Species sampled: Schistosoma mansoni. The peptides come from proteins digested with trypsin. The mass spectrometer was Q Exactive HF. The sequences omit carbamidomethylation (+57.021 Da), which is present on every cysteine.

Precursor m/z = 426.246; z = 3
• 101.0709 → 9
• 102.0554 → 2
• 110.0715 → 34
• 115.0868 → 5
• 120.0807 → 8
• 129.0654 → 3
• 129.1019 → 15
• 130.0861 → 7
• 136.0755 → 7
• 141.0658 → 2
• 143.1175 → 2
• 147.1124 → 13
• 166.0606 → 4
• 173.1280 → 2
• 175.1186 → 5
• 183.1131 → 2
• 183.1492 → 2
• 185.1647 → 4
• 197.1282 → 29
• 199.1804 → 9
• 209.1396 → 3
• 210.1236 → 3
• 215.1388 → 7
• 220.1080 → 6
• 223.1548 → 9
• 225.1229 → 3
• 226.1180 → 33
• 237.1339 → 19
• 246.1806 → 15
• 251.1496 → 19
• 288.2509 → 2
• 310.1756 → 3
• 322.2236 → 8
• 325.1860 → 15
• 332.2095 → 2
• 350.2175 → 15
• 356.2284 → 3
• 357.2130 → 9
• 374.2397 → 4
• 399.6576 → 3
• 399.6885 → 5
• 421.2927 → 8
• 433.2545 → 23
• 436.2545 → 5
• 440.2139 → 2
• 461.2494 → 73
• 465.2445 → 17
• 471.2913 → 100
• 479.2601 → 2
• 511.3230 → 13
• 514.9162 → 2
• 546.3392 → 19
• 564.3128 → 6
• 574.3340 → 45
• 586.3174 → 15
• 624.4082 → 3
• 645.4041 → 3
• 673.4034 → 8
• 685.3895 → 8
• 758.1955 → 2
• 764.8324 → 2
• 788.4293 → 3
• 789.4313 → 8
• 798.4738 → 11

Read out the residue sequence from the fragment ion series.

The precursor has m/z 426.246 and charge 3+, which gives a neutral mass of 1275.716 Da.

y ladder from the C-terminus, baseline water + proton = 19.018:
y1 147.1124: +128.0946 = K
y2 246.1806: +99.0682 = V
y3 374.2397: +128.0591 = Q
y4 471.2913: +97.0516 = P
y5 586.3174: +115.0261 = D
y6 685.3895: +99.0721 = V
y7 798.4738: +113.0843 = L/I
From the last y ion up to MH+: 478.25 = unidentified residues

These singly charged ions give only part of the sequence: [478.25]LVDPQVK. Read L as L or I.

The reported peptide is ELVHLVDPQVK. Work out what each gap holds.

- ELVH: calculated 478.254, observed 478.25
Whole peptide: calculated 1275.719 Da, measured 1275.716.

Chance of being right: 0.99
Labelled peaks: 101.0709 Imm-Q, 102.0554 a1, 110.0715 Imm-H, 129.1019 y1-18, 130.0861 y1-17, 147.1124 y1, 209.1396 int(VH-28), 215.1388 a2, 223.1548 int(HL-28), 225.1229 b2-18, 226.1180 int(PQ), 237.1339 int(VH), 246.1806 y2, 251.1496 int(HL), 325.1860 int(PQV), 350.2175 int(LVH), 356.2284 y3-18, 357.2130 y3-17, 374.2397 y3, 440.2139 int(VDPQ), 461.2494 b4-18, 465.2445 int(HLVD), 471.2913 y4, 479.2601 b4, 586.3174 y5, 673.4034 b6-18, 685.3895 y6, 788.4293 b7-18, 798.4738 y7